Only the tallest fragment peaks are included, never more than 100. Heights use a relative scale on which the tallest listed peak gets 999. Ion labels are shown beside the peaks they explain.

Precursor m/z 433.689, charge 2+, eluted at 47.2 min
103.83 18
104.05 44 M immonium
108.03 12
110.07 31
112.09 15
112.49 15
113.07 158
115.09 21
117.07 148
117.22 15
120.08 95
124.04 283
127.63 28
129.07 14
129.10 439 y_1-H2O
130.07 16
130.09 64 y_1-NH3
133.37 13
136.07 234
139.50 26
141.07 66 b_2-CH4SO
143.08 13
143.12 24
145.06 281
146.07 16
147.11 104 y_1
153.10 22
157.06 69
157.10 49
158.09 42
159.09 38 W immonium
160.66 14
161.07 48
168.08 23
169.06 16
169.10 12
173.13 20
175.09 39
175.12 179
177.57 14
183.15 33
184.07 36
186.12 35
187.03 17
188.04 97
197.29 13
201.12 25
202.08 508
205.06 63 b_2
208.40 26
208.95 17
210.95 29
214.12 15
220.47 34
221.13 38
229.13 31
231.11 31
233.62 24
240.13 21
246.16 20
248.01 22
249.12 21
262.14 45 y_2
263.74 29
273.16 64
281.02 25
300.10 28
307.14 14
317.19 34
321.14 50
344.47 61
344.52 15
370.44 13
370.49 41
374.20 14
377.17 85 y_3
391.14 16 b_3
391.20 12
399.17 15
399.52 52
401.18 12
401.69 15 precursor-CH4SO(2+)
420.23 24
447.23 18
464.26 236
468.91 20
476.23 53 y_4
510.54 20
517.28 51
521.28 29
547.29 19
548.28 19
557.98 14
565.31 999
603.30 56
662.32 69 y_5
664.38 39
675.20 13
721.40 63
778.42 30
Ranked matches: {"GM(ox)WVDDK": 0.90}
Mods: oxidation on M2; Theoretical neutral mass: 865.3640 Da; Intensity explained: 17%; Cleavages seen: 5 of 6; From protein: CDP-diacylglycerol--serine O-phosphatidyltransferase PssA (pssA, P23830); Residues: 360-366

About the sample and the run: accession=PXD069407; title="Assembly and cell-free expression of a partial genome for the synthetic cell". Sample details: material: cell-free expression reaction (PURE system); time: 16 h at 37 °C; extract: tryptic digest. Proteins were proteolysed with trypsin. Spectra were acquired on Q Exactive.